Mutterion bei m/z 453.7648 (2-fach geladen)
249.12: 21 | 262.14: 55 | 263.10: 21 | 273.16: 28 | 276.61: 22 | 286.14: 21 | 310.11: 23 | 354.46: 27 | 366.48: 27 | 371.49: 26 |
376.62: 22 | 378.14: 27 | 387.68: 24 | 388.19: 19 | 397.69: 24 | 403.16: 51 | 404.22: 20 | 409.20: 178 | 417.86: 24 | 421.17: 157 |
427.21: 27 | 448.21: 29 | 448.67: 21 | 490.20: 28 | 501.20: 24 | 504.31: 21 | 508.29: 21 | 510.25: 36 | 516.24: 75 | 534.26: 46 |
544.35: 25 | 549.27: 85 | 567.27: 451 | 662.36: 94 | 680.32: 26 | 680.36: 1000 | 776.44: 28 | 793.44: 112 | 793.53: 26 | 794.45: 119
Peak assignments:
* 262.14 = y2
* 409.20 = y3
* 510.25 = y4
* 567.27 = y5
* 680.36 = y6
* 793.44 = y7
* 549.27 = y5-H2O
* 662.36 = y6-H2O
* 249.12 = internal TF
* 421.17 = internal GTFD
Top candidate: LIIGTFDK (confidence 99%)
Formula: C43H71N9O12
Theoretical neutral mass: 905.5222 Da
Error: -7.9 ppm
Cleavages seen: 6 of 7
Protein match: Type I secretion outer membrane protein RsaFa (rsaFa, A0A0H3C731)
Residues: 461-468
Specificity: one end was not made by the enzyme

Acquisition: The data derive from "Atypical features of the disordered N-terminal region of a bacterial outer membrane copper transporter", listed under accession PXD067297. In terms of species, the sample is from Caulobacter vibrioides NA1000. Sample details: strain: NA1000; medium: PYE. The protease here was trypsin. The measurements were made on timsTOF Pro.